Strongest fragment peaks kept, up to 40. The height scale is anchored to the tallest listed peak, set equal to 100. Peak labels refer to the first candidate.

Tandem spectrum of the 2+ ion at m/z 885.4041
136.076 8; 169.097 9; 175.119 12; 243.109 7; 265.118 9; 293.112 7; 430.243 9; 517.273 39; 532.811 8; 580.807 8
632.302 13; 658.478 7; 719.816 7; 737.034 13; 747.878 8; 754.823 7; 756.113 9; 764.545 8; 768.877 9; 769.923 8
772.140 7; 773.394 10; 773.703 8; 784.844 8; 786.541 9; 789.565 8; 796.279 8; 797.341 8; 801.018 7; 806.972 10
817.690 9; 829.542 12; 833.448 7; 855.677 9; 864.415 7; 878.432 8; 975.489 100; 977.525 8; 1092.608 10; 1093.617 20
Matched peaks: {"y9": 975.49, "y5": 517.27, "y6": 632.30, "y1": 175.12, "int(PA)": 169.10, "y4": 430.24, "a2": 265.12, "y10++": 580.81, "Y immonium": 136.08, "y8": 878.43, "b13++": 754.82, "b2": 293.11}
Assignment: YEDSDK(+57.02)PFVDSPASR
P(correct): 0.80
Not ruled out: none of these 0.20
Measured neutral mass: 1768.794 Da

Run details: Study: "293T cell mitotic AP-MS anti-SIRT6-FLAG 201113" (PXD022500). The sample comes from Homo sapiens. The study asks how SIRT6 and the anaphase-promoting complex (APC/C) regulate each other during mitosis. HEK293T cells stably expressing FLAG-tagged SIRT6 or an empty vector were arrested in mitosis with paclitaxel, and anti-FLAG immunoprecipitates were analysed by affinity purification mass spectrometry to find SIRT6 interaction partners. Sample conditions: strain: HEK293T; material: cells; treatment: paclitaxel (mitotic arrest); time: mitosis; medium: DMEM with 10% fetal bovine serum; extract: anti-FLAG immunoprecipitation, in-gel digest. Proteins were subjected to digestion with trypsin. Run on Q Exactive HF, fragmented with HCD.